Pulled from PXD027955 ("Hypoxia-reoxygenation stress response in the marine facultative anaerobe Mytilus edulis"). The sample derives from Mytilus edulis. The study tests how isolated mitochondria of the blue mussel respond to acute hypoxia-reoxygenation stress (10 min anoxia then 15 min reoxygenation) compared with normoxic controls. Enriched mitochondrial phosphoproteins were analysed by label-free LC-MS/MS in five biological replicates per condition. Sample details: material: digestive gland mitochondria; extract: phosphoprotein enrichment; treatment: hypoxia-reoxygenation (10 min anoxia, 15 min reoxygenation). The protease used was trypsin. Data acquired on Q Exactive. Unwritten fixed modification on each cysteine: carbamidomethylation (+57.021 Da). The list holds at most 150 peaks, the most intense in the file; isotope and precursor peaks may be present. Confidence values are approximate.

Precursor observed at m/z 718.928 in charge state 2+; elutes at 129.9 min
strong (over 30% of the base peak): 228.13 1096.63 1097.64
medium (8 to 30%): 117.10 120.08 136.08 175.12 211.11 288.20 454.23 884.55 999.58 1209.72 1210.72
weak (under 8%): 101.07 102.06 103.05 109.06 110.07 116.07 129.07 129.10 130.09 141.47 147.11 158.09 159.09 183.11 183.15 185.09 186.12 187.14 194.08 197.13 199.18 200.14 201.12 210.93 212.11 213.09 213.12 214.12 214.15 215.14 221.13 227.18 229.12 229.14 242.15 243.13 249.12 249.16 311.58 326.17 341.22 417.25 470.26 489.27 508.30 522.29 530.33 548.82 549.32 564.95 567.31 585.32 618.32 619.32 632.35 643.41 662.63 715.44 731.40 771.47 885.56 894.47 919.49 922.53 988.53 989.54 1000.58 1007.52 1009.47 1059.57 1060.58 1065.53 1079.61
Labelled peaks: 101.07 is Imm-Q, 102.06 is Imm-E, 158.09 is y1-NH3, 175.12 is y1, 185.09 is int. PD-CO, 199.18 is int. IL-CO, 200.14 is a2, 201.12 is int. DL-CO, 211.11 is b2-NH3, 213.09 is int. PD, 214.15 is int. QI-CO, 215.14 is int. LE-CO, 227.18 is int. IL, 228.13 is b2, 229.12 is int. DL, 229.14 is b2 iso1, 242.15 is int. QI, 243.13 is int. LE, 288.20 is y2, 326.17 is int. IPD, 341.22 is b3, 417.25 is y3, 454.23 is int. QIPD, 470.26 is int. DLQI, 530.33 is y4, 548.82 is y9++, 549.32 is y9++ iso1, 567.31 is int. PDLQI, 643.41 is y5, 771.47 is y6, 884.55 is y7, 885.56 is y7 iso1, 999.58 is y8, 1000.58 is y8 iso1, 1079.61 is y9-NH3, 1096.63 is y9, 1097.64 is y9 iso1, 1209.72 is y10, 1210.72 is y10 iso1
Candidate: VQIPDLQILELR
Reliability: confident, 99%
Molecular formula: C65H113N17O19 | Calculated monoisotopic mass: 1435.8399 Da | Explained intensity: 74% | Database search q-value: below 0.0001 | Source protein: FERMT2 (MEDL_4522, A0A8S3PYD6) | Protein's organism: Mytilus edulis | Measured neutral mass: 1435.841 Da